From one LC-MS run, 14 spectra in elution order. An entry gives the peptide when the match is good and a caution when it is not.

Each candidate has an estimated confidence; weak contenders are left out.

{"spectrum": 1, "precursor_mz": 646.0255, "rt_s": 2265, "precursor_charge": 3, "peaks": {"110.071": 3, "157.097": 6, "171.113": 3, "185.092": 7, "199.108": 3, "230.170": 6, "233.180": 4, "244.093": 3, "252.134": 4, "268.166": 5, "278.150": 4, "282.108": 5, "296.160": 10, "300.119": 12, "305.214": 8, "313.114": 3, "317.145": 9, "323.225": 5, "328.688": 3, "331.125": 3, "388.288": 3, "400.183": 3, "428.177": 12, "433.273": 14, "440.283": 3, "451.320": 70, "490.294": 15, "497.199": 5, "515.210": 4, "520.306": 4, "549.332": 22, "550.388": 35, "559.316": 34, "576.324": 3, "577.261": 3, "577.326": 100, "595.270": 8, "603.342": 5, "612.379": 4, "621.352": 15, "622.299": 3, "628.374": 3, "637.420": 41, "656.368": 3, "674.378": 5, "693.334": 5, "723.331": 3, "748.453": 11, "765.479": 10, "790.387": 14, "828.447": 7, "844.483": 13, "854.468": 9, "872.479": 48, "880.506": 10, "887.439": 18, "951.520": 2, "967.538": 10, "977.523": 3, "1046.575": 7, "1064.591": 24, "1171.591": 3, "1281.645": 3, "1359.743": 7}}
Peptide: [TMTpro]-QGSPPTPSDQSVK[TMTpro]
Estimated probability: 0.99
Next best: none close
Peak identities: 451.32 (y1), 550.39 (y2), 637.42 (y3), 765.48 (y4), 880.51 (y5), 967.54 (y6), 1064.59 (y7), 1359.74 (y10), 433.27 (b1), 490.29 (b2), 577.33 (b3), 674.38 (b4), 872.48 (b6), 1171.59 (b9), 748.45 (y4-NH3), 1046.58 (y7-H2O), 559.32 (b3-H2O), 656.37 (b4-H2O), 854.47 (b6-H2O), 951.52 (b7-H2O), 1281.65 (b10-H2O), 549.33 (a3), 844.48 (a6), 157.10 (internal SP-CO), 171.11 (internal PT-CO), 185.09 (internal SP), 199.11 (internal PT), 244.09 (internal DQ), 278.15 (internal PPT-H2O), 282.11 (internal PSD-H2O), 296.16 (internal PPT), 300.12 (internal PSD), 313.11 (internal SDQ-H2O), 331.13 (internal SDQ), 428.18 (internal PSDQ), 515.21 (internal PSDQS), 595.27 (internal PPTPSD), 305.21 (tag ion)

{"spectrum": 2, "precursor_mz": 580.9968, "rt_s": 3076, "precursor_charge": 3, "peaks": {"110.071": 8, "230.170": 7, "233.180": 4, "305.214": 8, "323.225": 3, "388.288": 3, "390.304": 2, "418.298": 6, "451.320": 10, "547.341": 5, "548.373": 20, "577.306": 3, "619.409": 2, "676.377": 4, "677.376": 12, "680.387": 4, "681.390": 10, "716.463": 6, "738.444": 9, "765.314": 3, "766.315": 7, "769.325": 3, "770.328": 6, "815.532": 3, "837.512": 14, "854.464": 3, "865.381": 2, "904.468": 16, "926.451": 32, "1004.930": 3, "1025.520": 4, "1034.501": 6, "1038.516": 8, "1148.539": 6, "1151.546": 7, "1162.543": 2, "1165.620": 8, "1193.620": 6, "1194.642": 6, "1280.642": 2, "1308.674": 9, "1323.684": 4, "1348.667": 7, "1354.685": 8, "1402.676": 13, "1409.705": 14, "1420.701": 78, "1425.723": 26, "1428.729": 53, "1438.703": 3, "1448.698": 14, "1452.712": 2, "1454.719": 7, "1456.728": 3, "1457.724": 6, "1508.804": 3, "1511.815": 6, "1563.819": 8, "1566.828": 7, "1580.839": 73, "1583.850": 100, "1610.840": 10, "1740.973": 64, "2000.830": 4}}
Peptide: [TMTpro]-LEGQGDVPAPK[TMTpro] with a sodium ion in place of a proton (+21.982 Da); the site is not settled
Estimated probability: 0.40
Next best: none close
Peak identities: 451.32 (y1), 548.37 (y2), 619.41 (y3), 716.46 (y4), 815.53 (y5), 1194.64 (y9), 1323.68 (y10), 418.30 (b1), 547.34 (b2), 926.45 (b6), 1025.52 (b7), 1193.62 (b9), 390.30 (a1), 1165.62 (a9), 1740.97 (p), 305.21 (tag ion)

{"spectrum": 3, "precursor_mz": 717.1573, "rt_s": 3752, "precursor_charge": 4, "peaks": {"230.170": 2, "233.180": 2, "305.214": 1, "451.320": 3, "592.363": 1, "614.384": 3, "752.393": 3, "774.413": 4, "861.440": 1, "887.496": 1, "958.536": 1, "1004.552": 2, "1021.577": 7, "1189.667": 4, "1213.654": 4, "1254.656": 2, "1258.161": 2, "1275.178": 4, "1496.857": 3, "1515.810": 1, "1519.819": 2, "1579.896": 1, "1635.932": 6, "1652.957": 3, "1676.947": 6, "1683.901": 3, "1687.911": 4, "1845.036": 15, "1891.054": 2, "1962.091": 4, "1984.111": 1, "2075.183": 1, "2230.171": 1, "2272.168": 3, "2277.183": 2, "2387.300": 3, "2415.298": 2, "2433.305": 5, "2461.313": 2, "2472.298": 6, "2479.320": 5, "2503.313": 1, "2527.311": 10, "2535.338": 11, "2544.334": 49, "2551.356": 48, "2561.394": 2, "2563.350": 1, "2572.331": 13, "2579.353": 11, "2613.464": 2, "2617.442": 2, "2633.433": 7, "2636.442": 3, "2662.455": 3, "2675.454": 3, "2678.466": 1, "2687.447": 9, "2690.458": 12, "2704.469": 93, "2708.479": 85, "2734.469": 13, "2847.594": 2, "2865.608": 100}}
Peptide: [TMTpro]-SLSC[Carbamidomethyl]LRPAPPLRPSAALC[Carbamidomethyl]YK[TMTpro]
Estimated probability: 0.90
Next best: none close
Peak identities: 451.32 (y1), 614.38 (y2), 774.41 (y3), 887.50 (y4), 958.54 (y5), 1213.65 (y8), 1579.90 (y11), 1676.95 (y12), 1845.04 (y14), 592.36 (b3), 752.39 (b4), 1021.58 (b6), 1189.67 (b8), 1496.86 (b11), 1652.96 (b12), 2415.30 (b19), 1984.11 (y15-NH3), 1004.55 (b6-NH3), 1635.93 (b12-NH3), 1891.05 (b15-NH3), 1962.09 (b16-NH3), 2075.18 (b17-NH3), 2387.30 (a19), 2865.61 (p), 305.21 (tag ion)

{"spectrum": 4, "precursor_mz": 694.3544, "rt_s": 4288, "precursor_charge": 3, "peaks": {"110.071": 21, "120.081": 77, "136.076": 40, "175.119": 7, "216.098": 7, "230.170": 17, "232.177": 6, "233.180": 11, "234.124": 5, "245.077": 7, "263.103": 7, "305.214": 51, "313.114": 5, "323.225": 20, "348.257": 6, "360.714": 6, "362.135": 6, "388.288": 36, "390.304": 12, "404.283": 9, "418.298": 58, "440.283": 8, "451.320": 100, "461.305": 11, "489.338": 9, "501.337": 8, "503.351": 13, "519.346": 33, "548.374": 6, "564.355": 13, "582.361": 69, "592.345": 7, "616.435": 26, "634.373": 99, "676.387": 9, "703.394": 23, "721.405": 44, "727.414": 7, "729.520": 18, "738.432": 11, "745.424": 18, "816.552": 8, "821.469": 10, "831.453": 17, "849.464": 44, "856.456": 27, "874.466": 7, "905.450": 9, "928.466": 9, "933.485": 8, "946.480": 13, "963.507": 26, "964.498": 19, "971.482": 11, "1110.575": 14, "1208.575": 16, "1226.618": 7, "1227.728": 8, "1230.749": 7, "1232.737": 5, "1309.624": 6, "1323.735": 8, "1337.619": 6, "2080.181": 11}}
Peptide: [TMTpro]-LTDSQNFD[Dehydrated]EYMK[TMTpro]
Estimated probability: 0.80
Next best: [TMTpro]-LTDSQNFDE[Dehydrated]YMK[TMTpro] (0.10)
Peak identities (first sequence): 451.32 (y1), 582.36 (y2), 745.42 (y3), 874.47 (y4), 971.48 (y5), 418.30 (b1), 519.35 (b2), 634.37 (b3), 721.41 (b4), 849.46 (b5), 963.51 (b6), 1110.58 (b7), 727.41 (y3-H2O), 856.46 (y4-H2O), 501.34 (b2-H2O), 703.39 (b4-H2O), 831.45 (b5-H2O), 946.48 (b6-NH3), 390.30 (a1), 821.47 (a5), 216.10 (internal SQ), 120.08 (imm F), 136.08 (imm Y), 305.21 (tag ion)

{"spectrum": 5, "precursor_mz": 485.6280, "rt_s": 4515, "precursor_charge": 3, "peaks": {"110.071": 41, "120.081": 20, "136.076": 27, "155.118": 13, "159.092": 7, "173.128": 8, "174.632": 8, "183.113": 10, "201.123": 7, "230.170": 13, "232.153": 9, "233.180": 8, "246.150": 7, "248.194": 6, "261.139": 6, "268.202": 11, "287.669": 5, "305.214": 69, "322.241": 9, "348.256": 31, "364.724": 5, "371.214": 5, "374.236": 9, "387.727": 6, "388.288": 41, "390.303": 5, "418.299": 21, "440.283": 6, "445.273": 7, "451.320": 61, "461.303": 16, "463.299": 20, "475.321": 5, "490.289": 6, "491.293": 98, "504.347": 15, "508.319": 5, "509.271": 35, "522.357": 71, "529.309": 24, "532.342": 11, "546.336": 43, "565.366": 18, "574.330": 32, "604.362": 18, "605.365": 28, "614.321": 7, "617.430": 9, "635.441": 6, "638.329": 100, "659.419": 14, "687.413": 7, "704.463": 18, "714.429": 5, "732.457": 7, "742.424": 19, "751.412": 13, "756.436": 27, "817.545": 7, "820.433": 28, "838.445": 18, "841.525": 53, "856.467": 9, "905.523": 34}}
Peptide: [TMTpro]-WM[Oxidation]LS[Dehydrated]LAK[TMTpro]
Estimated probability: 0.75
Next best: none close
Peak identities: 451.32 (y1), 522.36 (y2), 635.44 (y3), 704.46 (y4), 817.55 (y5), 491.29 (b1), 638.33 (b2), 751.41 (b3), 820.43 (b4), 504.35 (y2-H2O), 617.43 (y3-H2O), 574.33 (b2-CH4SO), 687.41 (b3-CH4SO), 756.44 (b4-CH4SO), 463.30 (a1), 159.09 (imm W), 305.21 (tag ion)

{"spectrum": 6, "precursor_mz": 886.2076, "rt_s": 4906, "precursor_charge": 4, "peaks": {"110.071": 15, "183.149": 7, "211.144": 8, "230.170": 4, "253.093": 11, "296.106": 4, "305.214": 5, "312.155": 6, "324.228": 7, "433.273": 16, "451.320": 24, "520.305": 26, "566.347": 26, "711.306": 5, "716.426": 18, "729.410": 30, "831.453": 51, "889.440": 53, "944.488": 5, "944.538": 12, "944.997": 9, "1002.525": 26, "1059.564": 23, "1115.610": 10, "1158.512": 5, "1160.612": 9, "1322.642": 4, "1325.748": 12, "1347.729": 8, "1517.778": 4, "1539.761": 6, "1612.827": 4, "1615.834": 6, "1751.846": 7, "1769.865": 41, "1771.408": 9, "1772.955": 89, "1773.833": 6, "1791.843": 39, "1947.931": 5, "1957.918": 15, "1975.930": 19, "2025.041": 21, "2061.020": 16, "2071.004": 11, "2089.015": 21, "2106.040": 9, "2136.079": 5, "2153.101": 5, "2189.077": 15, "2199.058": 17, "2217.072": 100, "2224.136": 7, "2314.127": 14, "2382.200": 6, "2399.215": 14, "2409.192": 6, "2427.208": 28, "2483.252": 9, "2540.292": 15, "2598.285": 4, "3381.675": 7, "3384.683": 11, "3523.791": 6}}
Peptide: [TMTpro]-QSPVDIDTGTAQHDPSLQPLLIC[Carbamidomethyl]YDK[TMTpro] with a sodium ion in place of a proton (+21.982 Da) (unlocalised)
Estimated probability: 0.90
Next best: none close
Peak identities: 451.32 (y1), 566.35 (y2), 729.41 (y3), 889.44 (y4), 1002.53 (y5), 1115.61 (y6), 1325.75 (y8), 944.49 (y13(2+)), 2025.04 (y14), 2153.10 (y15), 2224.14 (y16), 2382.20 (y18), 2483.25 (y19), 2598.29 (y20), 433.27 (b1), 520.31 (b2), 716.43 (b4), 831.45 (b5), 944.54 (b6), 1059.56 (b7), 1160.61 (b8), 1517.78 (b12), 1791.84 (b14), 1975.93 (b16), 2089.02 (b17), 2217.07 (b18), 2314.13 (b19), 2427.21 (b20), 2540.29 (b21), 2136.08 (y15-NH3), 1773.83 (b14-H2O), 1957.92 (b16-H2O), 2071.00 (b17-H2O), 2199.06 (b18-H2O), 2409.19 (b20-H2O), 1947.93 (a16), 2061.02 (a17), 2189.08 (a18), 2399.22 (a20), 1771.41 (p(2+)), 183.15 (internal PL-CO), 211.14 (internal PL), 312.16 (internal PVD), 324.23 (internal PLL), 110.07 (imm H), 305.21 (tag ion), 945.00 (y13(2+) iso1)

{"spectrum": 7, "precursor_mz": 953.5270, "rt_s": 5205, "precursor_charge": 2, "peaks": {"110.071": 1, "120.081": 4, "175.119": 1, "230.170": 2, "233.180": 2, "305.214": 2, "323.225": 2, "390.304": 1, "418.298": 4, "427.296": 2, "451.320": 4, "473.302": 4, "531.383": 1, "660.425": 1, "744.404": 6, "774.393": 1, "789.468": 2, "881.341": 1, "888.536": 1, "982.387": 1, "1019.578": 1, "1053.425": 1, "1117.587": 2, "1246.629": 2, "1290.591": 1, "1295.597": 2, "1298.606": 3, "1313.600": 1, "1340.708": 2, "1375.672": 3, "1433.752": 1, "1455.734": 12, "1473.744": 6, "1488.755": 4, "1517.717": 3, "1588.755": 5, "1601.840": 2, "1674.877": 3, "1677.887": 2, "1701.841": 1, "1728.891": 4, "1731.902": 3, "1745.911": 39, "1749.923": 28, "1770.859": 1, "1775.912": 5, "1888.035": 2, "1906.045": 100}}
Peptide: [TMTpro]-LIEEVMIGEDK[TMTpro] plus a sodium ion in place of a proton (+21.982 Da), site not determined
Estimated probability: 0.90
Next best: none close
Peak identities: 451.32 (y1), 774.39 (y4), 1117.59 (y7), 1246.63 (y8), 1375.67 (y9), 1488.76 (y10), 418.30 (b1), 531.38 (b2), 660.43 (b3), 789.47 (b4), 888.54 (b5), 1019.58 (b6), 1340.71 (b9), 1455.73 (b10), 390.30 (a1), 1906.05 (p), 305.21 (tag ion)

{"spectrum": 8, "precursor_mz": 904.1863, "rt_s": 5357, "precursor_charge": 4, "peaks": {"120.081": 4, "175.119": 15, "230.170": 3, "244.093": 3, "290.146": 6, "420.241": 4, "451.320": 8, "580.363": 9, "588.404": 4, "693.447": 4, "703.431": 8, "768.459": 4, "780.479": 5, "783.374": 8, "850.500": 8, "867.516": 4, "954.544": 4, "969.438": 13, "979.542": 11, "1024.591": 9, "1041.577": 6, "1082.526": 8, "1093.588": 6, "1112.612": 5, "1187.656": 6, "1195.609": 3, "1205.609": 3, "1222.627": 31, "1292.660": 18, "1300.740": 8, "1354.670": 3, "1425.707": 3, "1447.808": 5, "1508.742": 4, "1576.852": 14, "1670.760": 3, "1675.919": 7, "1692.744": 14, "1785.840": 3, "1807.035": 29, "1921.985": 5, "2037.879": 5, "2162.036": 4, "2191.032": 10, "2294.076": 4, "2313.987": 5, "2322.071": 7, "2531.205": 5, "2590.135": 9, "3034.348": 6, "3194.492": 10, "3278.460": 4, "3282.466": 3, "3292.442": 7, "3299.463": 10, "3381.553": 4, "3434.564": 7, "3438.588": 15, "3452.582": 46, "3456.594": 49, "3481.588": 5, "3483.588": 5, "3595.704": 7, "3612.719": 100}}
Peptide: [TMTpro]-DGK[TMTpro]DYIFEVMDC[Carbamidomethyl]SMPLIGEHQVEDR with a sodium ion in place of a proton (+21.982 Da); the site is not settled
Estimated probability: 0.90
Next best: none close
Peak identities: 175.12 (y1), 290.15 (y2), 783.37 (y6), 969.44 (y8), 1082.53 (y9), 1195.61 (y10), 1292.66 (y11), 1670.76 (y14), 2037.88 (y17), 2313.99 (y19), 2590.14 (y21), 3194.49 (y24), 420.24 (b1), 1024.59 (b4), 1187.66 (b5), 1300.74 (b6), 1447.81 (b7), 1576.85 (b8), 1675.92 (b9), 2191.03 (b13), 2322.07 (b14), 2294.08 (a14), 120.08 (imm F)

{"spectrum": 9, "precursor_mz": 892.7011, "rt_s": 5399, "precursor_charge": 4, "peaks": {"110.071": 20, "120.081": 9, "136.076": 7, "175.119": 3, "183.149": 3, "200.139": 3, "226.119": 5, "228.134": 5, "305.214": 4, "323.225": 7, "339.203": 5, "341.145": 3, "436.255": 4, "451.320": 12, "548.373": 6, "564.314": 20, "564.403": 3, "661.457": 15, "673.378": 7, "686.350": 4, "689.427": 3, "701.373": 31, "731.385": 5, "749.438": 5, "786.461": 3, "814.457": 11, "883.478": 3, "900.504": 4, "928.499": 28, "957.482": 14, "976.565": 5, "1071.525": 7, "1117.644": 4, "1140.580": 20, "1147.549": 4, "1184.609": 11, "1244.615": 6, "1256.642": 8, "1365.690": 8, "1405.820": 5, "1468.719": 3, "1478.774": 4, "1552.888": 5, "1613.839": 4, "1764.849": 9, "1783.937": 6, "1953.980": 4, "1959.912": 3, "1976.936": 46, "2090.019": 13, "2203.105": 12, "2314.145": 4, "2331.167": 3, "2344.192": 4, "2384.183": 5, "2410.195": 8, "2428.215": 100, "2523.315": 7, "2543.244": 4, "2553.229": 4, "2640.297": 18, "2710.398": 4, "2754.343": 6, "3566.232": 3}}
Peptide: [TMTpro]-MQHLNPDPQLIPDQITTDINPEC[Carbamidomethyl]LVSPR with a sodium ion in place of a proton (+21.982 Da); the site is not settled
Estimated probability: 0.90
Next best: none close
Peak identities: 175.12 (y1), 731.39 (y6), 957.48 (y8), 1071.53 (y9), 1184.61 (y10), 1976.94 (y17), 2090.02 (y18), 2203.11 (y19), 2331.17 (y20), 2428.22 (y21), 2543.24 (y22), 2640.30 (y23), 2754.34 (y24), 436.26 (b1), 564.31 (b2), 701.37 (b3), 814.46 (b4), 928.50 (b5), 1140.58 (b7), 1365.69 (b9), 1478.77 (b10), 1953.98 (b14), 2384.18 (b18), 1959.91 (y17-NH3), 2314.15 (y20-NH3), 2410.20 (y21-H2O), 673.38 (a3), 786.46 (a4), 900.50 (a5), 200.14 (internal LN-CO), 226.12 (internal PQ), 228.13 (internal LN), 339.20 (internal PQL), 341.15 (internal DPQ), 686.35 (internal PQLIPD[Cation:Na]), 110.07 (imm H), 305.21 (tag ion)

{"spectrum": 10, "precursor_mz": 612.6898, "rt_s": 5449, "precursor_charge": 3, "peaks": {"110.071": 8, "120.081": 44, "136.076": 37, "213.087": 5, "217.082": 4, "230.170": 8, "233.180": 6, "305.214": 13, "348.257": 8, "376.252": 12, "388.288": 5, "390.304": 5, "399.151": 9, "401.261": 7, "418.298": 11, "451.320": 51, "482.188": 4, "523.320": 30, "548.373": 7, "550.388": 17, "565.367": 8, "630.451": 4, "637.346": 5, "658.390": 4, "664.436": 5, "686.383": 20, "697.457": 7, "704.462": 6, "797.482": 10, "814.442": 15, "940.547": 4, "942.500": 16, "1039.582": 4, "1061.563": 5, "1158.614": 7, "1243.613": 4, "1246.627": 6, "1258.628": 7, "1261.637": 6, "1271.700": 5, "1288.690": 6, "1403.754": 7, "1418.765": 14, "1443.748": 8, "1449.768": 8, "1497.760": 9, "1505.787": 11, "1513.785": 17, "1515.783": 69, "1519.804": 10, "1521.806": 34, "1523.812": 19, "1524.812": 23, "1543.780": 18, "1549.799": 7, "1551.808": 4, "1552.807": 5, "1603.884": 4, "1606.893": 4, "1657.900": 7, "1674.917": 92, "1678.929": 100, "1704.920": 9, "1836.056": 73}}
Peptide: [TMTpro]-LFLTMEINPK[TMTpro], carrying a sodium ion in place of a proton (+21.982 Da) at an undetermined site
Estimated probability: 0.55
Next best: none close
Peak identities: 451.32 (y1), 548.37 (y2), 1158.61 (y7), 1271.70 (y8), 1418.77 (y9), 418.30 (b1), 565.37 (b2), 1061.56 (b6), 1288.69 (b8), 390.30 (a1), 1836.06 (p), 120.08 (imm F), 305.21 (tag ion)

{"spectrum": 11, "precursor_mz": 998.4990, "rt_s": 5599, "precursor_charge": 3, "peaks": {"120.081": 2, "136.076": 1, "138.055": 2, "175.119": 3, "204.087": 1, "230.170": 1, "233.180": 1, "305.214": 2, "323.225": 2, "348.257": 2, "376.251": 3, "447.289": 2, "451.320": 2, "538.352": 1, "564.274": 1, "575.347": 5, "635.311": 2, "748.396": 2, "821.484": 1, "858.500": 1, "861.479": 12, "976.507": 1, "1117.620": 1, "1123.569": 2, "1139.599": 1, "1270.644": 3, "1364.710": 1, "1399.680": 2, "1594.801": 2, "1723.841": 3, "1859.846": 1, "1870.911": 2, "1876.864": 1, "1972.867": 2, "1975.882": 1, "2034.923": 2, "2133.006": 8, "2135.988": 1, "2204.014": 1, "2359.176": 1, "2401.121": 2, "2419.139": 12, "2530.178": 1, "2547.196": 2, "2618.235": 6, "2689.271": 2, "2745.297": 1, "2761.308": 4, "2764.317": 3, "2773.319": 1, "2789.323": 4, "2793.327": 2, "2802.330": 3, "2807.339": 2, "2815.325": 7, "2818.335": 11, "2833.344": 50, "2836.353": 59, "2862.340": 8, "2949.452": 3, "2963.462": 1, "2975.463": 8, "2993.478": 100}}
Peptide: [TMTpro]-AAQPSVTASPQTEEFFDLIASSQSR plus a sodium ion in place of a proton (+21.982 Da), site not determined
Estimated probability: 0.90
Next best: none close
Peak identities: 175.12 (y1), 564.27 (y5), 635.31 (y6), 748.40 (y7), 861.48 (y8), 976.51 (y9), 1123.57 (y10), 1270.64 (y11), 1399.68 (y12), 1876.86 (y16), 2034.92 (y18), 2135.99 (y19), 2419.14 (y22), 2547.20 (y23), 2618.24 (y24), 376.25 (b1), 447.29 (b2), 575.35 (b3), 858.50 (b6), 1117.62 (b9), 1594.80 (b13), 1723.84 (b14), 1870.91 (b15), 2133.01 (b17), 2359.18 (b19), 1859.85 (y16-NH3), 2401.12 (y22-H2O), 2530.18 (y23-NH3), 2802.33 (b24-NH3), 348.26 (a1), 2993.48 (p), 120.08 (imm F), 305.21 (tag ion)

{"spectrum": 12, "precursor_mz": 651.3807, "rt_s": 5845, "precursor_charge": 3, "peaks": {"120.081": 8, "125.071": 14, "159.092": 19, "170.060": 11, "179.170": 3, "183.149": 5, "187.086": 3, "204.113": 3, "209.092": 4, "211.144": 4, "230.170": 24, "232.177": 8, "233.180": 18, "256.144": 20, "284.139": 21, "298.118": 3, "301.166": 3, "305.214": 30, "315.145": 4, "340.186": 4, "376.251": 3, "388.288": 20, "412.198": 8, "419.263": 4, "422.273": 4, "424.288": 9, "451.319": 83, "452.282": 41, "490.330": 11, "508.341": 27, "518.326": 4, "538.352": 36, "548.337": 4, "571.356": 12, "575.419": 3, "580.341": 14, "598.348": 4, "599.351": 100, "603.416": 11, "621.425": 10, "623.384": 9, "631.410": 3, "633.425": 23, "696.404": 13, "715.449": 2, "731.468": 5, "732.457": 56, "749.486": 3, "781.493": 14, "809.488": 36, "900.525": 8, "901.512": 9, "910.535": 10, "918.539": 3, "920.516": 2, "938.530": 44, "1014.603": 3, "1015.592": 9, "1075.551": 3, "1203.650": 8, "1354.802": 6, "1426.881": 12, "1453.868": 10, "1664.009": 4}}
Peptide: no reliable match

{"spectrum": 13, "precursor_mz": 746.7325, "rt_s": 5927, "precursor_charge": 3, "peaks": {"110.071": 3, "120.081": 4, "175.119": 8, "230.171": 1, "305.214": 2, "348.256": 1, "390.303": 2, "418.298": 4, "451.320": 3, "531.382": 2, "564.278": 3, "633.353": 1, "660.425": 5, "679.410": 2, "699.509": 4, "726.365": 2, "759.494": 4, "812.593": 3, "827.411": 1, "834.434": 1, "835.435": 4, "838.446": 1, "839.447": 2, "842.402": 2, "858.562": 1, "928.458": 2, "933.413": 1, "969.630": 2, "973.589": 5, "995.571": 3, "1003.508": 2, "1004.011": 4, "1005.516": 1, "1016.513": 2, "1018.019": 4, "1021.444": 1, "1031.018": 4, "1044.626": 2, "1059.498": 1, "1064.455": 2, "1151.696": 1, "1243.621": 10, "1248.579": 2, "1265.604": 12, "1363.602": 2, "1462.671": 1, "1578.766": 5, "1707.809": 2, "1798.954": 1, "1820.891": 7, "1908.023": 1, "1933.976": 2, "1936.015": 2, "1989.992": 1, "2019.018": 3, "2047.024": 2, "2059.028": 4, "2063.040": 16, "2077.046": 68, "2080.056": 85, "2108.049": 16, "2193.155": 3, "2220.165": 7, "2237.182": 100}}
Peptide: [TMTpro]-IIEVVDAIMTTAQSHQR + a sodium ion in place of a proton (+21.982 Da) (site open)
Estimated probability: 0.90
Next best: none close
Peak identities: 175.12 (y1), 726.37 (y6), 827.41 (y7), 928.46 (y8), 1059.50 (y9), 1243.62 (y11), 1578.77 (y14), 1707.81 (y15), 1820.89 (y16), 418.30 (b1), 531.38 (b2), 660.43 (b3), 759.49 (b4), 858.56 (b5), 995.57 (b6), 1798.95 (b14), 1936.02 (b15), 1363.60 (y12-NH3), 1462.67 (y13-NH3), 390.30 (a1), 1908.02 (a15), 110.07 (imm H), 305.21 (tag ion)

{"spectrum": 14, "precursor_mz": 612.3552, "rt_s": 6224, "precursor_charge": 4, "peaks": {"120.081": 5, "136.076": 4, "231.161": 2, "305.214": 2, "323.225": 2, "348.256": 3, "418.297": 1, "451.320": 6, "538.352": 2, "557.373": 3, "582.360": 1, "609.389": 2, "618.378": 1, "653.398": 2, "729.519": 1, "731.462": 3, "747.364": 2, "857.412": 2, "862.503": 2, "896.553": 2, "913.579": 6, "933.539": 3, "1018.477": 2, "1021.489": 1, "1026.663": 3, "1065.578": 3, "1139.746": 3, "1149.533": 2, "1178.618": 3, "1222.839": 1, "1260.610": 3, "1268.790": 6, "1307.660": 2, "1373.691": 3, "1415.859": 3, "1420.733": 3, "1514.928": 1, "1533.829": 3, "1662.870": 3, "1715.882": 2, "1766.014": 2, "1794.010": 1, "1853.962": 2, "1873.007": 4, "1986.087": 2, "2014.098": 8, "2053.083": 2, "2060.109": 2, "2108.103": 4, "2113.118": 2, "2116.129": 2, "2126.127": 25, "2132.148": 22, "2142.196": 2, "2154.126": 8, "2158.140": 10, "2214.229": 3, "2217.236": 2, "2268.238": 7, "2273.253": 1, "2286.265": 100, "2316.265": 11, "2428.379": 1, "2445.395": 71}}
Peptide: [TMTpro]-RLPLEILEFVQEAMK[TMTpro] with a sodium ion in place of a proton (+21.982 Da); the site is not settled
Estimated probability: 0.90
Next best: none close
Peak identities: 451.32 (y1), 582.36 (y2), 653.40 (y3), 1178.62 (y7), 1307.66 (y8), 1420.73 (y9), 1533.83 (y10), 1662.87 (y11), 1873.01 (y13), 1986.09 (y14), 231.16 (b1(2+)), 913.58 (b5), 1026.66 (b6), 1139.75 (b7), 1268.79 (b8), 1415.86 (b9), 1514.93 (b10), 1794.01 (b12), 557.37 (b2-NH3), 896.55 (b5-NH3), 1766.01 (a12), 120.08 (imm F), 305.21 (tag ion)

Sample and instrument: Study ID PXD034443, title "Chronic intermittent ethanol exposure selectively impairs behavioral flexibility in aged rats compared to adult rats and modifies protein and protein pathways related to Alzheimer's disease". The sample analysed here came from Rattus norvegicus. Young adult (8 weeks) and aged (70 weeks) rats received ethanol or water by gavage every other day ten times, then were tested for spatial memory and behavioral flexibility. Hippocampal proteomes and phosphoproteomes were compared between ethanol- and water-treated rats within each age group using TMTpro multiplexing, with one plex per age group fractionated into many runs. Recorded for this sample: material: hippocampus; time: aged (70 weeks old at start); tmt mix: ethanol gavage and water gavage rats; fraction: 22. Digest: trypsin. Acquisition instrument: Q Exactive HF.